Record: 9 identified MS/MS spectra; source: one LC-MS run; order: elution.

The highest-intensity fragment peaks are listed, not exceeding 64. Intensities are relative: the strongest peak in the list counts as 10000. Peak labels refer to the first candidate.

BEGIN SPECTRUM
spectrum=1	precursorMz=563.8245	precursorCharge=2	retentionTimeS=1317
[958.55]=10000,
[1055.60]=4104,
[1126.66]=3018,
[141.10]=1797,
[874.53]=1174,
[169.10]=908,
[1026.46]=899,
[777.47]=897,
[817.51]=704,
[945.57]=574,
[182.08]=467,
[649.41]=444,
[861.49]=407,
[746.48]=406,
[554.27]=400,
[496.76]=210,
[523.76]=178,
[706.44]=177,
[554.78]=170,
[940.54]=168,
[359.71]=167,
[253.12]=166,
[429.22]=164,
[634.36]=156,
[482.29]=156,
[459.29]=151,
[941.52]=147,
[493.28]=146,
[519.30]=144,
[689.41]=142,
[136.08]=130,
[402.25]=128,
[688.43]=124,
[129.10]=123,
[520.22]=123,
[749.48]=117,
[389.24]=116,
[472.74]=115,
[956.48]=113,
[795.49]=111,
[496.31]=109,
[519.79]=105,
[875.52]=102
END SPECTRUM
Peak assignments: y1 +Y = 182.08, y2 +A = 253.12, y6 = 634.36, y8 +AR = 861.49, y9 +P = 958.55, y10 +P = 1055.60, b2 +AP = 169.10, b7 = 689.41, b8 +K = 817.51, b9 +G = 874.53, b10 +A = 945.57, y9-NH3 = 941.52, y10-NH3++ = 519.79, a2 = 141.10, internal PARPVK = 649.41, immonium Y = 136.08
Potential peptides:
  APPARPVKGAY (99%)
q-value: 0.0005
Protein: KH domain-containing, RNA-binding, signal transduction-associated protein 1 (KHDRBS1, Q07666)
Stretches of unproven order: A4-R5, P6-V7

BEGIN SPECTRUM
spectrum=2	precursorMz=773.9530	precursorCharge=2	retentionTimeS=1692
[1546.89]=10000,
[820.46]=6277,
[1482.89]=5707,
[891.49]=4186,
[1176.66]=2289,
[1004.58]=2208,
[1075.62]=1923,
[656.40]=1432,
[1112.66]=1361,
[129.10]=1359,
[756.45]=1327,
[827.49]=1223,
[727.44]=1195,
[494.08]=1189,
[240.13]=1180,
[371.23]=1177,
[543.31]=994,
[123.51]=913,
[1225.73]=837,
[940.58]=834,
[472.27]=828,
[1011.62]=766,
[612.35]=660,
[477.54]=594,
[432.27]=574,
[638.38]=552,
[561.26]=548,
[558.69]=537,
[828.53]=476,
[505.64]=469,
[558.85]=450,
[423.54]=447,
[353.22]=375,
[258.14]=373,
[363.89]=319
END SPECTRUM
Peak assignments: y7 = 820.46, y8 +A = 891.49, y9 +L = 1004.58, y10 +A = 1075.62, y11 +T = 1176.66, b2 +KE = 258.14, b3 +I = 371.23, b4 +T = 472.27, b5 +A = 543.31, b6 +L = 656.40, b7 +A = 727.44, y1-H2O = 129.10, y7-CH4SO = 756.45, y8-CH4SO = 827.49, y9-CH4SO = 940.58, y10-CH4SO = 1011.62, y11-CH4SO = 1112.66, b2-H2O = 240.13, b3-H2O = 353.22, b6-H2O = 638.38, p = 1546.89
Potential peptides:
  KEITALAPSTM[Oxidation]KIK (90%)
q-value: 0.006
Stretches of unproven order: K1-E2, P8-K14

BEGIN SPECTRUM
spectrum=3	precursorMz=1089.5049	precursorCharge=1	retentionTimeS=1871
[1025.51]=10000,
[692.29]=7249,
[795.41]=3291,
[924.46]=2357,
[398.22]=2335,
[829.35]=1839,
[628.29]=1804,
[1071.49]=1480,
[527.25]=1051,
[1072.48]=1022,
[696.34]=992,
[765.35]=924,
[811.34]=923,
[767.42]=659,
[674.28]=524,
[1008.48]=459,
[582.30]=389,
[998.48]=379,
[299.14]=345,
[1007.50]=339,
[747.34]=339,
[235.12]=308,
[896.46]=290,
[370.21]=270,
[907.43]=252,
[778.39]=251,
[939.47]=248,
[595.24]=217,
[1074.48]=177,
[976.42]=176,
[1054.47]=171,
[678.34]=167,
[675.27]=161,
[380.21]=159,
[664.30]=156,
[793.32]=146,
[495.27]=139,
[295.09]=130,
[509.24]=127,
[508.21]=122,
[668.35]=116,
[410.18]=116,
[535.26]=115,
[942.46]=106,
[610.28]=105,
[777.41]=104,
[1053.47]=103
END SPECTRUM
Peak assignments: y2 +EM[Oxidation] = 295.09, y4 +NV = 508.21, y5 +S = 595.24, y6 +P = 692.29, y7 +H = 829.35, y8 +F = 976.42, b3 +LFH = 398.22, b4 +P = 495.27, b5 +S = 582.30, b6 +N = 696.34, b7 +V = 795.41, b8 +E = 924.46, y6-CH4SO = 628.29, y6-H2O = 674.28, y6-NH3 = 675.27, y7-CH4SO = 765.35, y7-H2O = 811.34, b6-H2O = 678.34, b7-H2O = 777.41, b7-NH3 = 778.39, b8-NH3 = 907.43, a6 = 668.35, a7 = 767.42, a8 = 896.46, p-CH4SO = 1025.51, p-H2O = 1071.49, p-NH3 = 1072.48, internal HP = 235.12, internal PSN = 299.14, internal PSNVE = 527.25
Potential peptides:
  LFHPSNVEM[Oxidation] (99%)
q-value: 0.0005
Protein: Disintegrin and metalloproteinase domain-containing protein 17 (ADAM17, P78536)
Stretches of unproven order: none

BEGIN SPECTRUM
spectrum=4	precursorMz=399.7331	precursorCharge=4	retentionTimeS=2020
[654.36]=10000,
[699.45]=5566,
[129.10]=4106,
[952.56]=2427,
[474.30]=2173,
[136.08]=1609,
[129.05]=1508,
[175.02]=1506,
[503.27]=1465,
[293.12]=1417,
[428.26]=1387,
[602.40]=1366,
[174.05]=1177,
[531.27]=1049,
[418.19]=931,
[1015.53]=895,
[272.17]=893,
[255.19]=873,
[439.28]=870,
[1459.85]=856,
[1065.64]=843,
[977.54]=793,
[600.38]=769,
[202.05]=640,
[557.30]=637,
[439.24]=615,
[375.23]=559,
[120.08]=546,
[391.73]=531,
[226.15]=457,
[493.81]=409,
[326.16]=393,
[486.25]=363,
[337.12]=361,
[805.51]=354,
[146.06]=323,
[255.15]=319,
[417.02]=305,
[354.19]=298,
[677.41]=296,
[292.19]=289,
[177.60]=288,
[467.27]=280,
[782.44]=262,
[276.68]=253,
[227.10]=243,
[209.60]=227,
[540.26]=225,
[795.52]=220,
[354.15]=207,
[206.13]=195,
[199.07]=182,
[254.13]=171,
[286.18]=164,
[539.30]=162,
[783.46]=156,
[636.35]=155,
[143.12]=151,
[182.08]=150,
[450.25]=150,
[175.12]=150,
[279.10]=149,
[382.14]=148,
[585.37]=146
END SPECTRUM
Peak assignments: y1 +R = 175.12, y2 +P = 272.17, y4 +GV = 428.26, y5 +E = 557.30, y6 +P = 654.36, y7 +K = 782.44, y7++ = 391.73, y9 +GL = 952.56, y10 +I = 1065.64, b3 +M[Oxidation]NR = 418.19, b3++ = 209.60, b4 +I = 531.27, y2-NH3 = 255.15, y6-H2O = 636.35, b3-CH4SO = 354.19, b4-CH4SO = 467.27, a4 = 503.27
Potential peptides:
  M[Oxidation]NRIIGLKPEGVPR (99%)
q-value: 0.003
Protein: Sodium/potassium-transporting ATPase subunit beta-3 (ATP1B3, P54709)
Stretches of unproven order: M1-R3, G6-L7, G11-V12

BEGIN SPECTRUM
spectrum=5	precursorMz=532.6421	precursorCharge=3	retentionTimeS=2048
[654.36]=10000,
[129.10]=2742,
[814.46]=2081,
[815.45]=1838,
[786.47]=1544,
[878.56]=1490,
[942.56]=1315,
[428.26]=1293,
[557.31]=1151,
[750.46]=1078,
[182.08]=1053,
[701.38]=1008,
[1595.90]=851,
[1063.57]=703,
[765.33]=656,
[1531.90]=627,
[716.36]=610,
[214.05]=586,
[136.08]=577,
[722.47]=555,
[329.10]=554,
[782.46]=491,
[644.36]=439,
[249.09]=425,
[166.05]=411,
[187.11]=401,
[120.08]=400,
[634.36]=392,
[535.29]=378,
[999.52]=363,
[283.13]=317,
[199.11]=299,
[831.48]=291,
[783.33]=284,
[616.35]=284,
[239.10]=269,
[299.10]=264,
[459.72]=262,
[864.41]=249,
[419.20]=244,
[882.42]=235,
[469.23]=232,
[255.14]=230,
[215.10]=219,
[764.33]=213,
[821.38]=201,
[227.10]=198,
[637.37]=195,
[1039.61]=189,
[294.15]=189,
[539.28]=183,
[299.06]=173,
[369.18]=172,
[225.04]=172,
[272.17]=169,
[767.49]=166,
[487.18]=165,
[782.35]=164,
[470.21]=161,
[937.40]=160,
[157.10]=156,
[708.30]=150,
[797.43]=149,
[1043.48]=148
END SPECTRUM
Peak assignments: y2 +PR = 272.17, y4 +GV = 428.26, y5 +E = 557.31, y6 +P = 654.36, y7 +K = 782.46, b5 = 644.36, b6 +G = 701.38, b7 +L = 814.46, b8 +K = 942.56, b9 +P = 1039.61, y2-NH3 = 255.14, b7-CH4SO = 750.46, b8-CH4SO = 878.56, a7 = 786.47, p = 1595.90, internal GV-CO = 129.10, internal GV = 157.10, internal PE-CO = 199.11, internal PE = 227.10
Potential peptides:
  M[Oxidation]NRIIGLKPEGVPR (99%)
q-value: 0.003
Protein: Sodium/potassium-transporting ATPase subunit beta-3 (ATP1B3, P54709)
Stretches of unproven order: M1-I5, G11-V12, P13-R14

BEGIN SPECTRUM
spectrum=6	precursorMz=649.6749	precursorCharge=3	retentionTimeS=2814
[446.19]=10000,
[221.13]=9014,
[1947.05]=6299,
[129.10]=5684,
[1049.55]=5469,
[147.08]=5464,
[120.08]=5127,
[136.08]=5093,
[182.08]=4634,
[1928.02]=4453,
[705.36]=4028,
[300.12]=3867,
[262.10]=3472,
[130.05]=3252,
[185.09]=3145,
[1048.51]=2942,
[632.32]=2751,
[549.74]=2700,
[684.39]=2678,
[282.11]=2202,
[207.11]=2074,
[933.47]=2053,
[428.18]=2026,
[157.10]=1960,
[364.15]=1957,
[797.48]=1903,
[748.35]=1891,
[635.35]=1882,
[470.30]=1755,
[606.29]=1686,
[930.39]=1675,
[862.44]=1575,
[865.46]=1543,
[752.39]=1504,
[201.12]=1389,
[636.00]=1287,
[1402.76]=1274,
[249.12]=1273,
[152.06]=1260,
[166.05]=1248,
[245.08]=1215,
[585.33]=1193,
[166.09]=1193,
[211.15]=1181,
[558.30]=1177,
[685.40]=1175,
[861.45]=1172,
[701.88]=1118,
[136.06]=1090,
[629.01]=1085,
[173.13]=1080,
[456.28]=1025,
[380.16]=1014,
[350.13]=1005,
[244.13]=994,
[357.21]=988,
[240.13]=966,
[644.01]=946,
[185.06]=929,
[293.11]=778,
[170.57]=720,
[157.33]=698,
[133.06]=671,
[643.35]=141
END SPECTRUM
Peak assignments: y1 +Q = 147.08, y2 +D = 262.10, y4 +PS = 446.19, y11++ = 632.32, b3 +LDK = 357.21, b4 +I = 470.30, b5 +D = 585.33, b6 +V = 684.39, b7 +I = 797.48, b12 = 1402.76, b12++ = 701.88, y1-NH3 = 130.05, y2-NH3 = 245.08, y4-H2O = 428.18, a2 = 201.12, internal PSD-H2O = 282.11, internal PSD = 300.12, internal ADY = 350.13, internal KIDV = 456.28, immonium Y = 136.08
Potential peptides:
  LDKIDVIKQADYVPSDQ (99%)
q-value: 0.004
Protein: Guanine nucleotide-binding protein G(s) subunit alpha isoforms short (GNAS, P63092)
Stretches of unproven order: L1-K3, K8-Y12, P14-S15

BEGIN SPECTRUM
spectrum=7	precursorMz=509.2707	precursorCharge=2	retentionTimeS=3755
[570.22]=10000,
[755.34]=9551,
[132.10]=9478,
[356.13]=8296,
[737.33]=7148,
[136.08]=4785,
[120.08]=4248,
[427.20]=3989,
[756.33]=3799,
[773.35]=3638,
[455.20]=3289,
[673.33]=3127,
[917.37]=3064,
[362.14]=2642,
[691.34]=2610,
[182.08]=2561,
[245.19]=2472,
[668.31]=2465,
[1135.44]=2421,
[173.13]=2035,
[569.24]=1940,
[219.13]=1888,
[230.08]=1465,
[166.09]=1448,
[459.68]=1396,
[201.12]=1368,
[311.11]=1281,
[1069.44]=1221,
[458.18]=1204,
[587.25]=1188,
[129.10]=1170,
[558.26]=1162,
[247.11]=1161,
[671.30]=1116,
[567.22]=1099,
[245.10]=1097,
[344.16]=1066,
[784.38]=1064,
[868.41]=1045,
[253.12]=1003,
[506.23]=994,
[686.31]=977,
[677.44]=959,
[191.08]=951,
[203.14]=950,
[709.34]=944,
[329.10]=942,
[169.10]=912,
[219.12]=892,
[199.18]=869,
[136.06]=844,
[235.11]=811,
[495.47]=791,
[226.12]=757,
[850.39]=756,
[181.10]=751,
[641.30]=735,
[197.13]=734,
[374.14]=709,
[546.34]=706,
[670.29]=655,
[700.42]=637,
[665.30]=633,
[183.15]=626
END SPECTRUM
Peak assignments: y1 +L = 132.10, y2 +I = 245.19, b2 +QP = 226.12, b5 +M[Oxidation]VD = 587.25, b6 +V = 686.31, b7 +S = 773.35, b3-NH3 = 356.13, b4-NH3 = 455.20, b5-H2O = 569.24, b5-NH3 = 570.22, b6-H2O = 668.31, b7-H2O = 755.34, b7-NH3 = 756.33, internal SI-CO = 173.13, internal SI = 201.12, internal M[Oxidation]V-CO = 219.12, internal PM[Oxidation] = 245.10, internal M[Oxidation]V = 247.11, internal PM[Oxidation]V = 344.16, internal M[Oxidation]VD = 362.14, internal PM[Oxidation]VDV = 558.26
Potential peptides:
  QPM[Oxidation]VDVSIL (99%)
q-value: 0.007
Protein: Engulfment and cell motility protein 2 (ELMO2, Q96JJ3)
Stretches of unproven order: Q1-P2, M3-D5

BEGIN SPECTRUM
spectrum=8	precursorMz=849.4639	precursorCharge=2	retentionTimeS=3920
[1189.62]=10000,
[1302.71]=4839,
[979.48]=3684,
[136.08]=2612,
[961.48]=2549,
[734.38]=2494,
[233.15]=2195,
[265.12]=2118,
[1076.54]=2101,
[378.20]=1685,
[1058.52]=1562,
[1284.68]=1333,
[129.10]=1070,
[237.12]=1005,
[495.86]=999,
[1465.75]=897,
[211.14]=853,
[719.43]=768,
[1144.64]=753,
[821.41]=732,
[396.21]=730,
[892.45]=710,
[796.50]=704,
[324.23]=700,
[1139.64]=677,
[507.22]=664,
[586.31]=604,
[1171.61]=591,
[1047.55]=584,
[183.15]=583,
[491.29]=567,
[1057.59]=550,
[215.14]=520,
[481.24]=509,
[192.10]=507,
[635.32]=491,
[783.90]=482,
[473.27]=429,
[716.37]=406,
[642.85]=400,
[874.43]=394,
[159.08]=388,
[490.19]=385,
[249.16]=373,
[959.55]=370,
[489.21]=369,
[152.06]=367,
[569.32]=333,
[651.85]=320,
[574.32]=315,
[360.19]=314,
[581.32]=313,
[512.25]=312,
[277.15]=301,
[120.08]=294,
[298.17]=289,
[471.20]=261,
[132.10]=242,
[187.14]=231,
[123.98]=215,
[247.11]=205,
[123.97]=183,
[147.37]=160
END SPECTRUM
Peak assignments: y1 +L = 132.10, y2 +T = 233.15, y3 +Y = 396.21, y6 +PLL = 719.43, b2 +GT = 159.08, b5 +SNF = 507.22, b6 +K = 635.32, b7 +V = 734.38, b8 +S = 821.41, b9 +A = 892.45, b10 +S = 979.48, b11 +P = 1076.54, b12 +L = 1189.62, b13 +L = 1302.71, b13++ = 651.85, b14 +Y = 1465.75, y2-H2O = 215.14, y3-H2O = 378.20, y4-H2O = 491.29, b5-H2O = 489.21, b5-NH3 = 490.19, b7-H2O = 716.37, b9-H2O = 874.43, b10-H2O = 961.48, b10-H2O++ = 481.24, b11-H2O = 1058.52, b12-H2O = 1171.61, b12-H2O++ = 586.31, b13-H2O++ = 642.85, internal PL-CO = 183.15, internal PL = 211.14, internal YT-CO = 237.12, internal YT-H2O = 247.11, internal LY-CO = 249.16, internal YT = 265.12, internal LY = 277.15, internal SPL = 298.17, internal PLL = 324.23, immonium F = 120.08, immonium Y = 136.08
Potential peptides:
  GTSNFKVSASPLLYTL (99%)
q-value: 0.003
Protein: Transferrin receptor protein 1 (TFRC, P02786)
Stretches of unproven order: G1-T2, S3-F5

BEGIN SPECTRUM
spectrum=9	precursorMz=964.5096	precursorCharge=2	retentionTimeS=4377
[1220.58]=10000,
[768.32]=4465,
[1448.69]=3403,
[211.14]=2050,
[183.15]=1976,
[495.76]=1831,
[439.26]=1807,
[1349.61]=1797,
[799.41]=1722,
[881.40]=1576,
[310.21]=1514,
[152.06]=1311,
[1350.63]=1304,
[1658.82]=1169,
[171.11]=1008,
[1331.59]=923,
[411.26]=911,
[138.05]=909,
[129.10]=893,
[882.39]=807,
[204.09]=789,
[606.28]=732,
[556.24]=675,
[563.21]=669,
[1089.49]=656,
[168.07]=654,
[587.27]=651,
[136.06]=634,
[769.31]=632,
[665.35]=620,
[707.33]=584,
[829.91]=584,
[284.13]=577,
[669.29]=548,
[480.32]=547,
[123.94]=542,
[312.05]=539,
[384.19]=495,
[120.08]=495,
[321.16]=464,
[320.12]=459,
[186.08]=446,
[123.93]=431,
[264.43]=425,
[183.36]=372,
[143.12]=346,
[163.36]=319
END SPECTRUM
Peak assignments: y3 +HDL = 384.19, y5 +GD = 556.24, y7 +PD = 768.32, y8 +L = 881.40, y11 +PEI = 1220.58, y12 +E = 1349.61, y13 +V = 1448.69, y15 +PI = 1658.82, y15++ = 829.91, b2 +GI = 171.11, b5 +VPI = 480.32, y12-H2O = 1331.59, a2 = 143.12, internal PI-CO = 183.15, internal PI = 211.14, internal IVP = 310.21, internal PIVE = 439.26, internal PIVEPE = 665.35
Potential peptides:
  GIVPIVEPEILPDGDHDL (99%)
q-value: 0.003
Stretches of unproven order: G1-I2, P4-I5, P8-I10, P12-D13, G14-D15, H16-L18

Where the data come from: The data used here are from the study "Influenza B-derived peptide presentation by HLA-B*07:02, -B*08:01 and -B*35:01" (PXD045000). The biological source of the sample is Homo sapiens. Conditions of this sample: strain: C1R.B*35:01; material: B-lymphoblastoid cells; genotype: transfected with HLA-B*35:01; treatment: uninfected; extract: HLA class I peptides immunopurified with W6/32 antibody; fraction: pool 7. Protease digestion: not performed. Analysis was carried out on Q Exactive.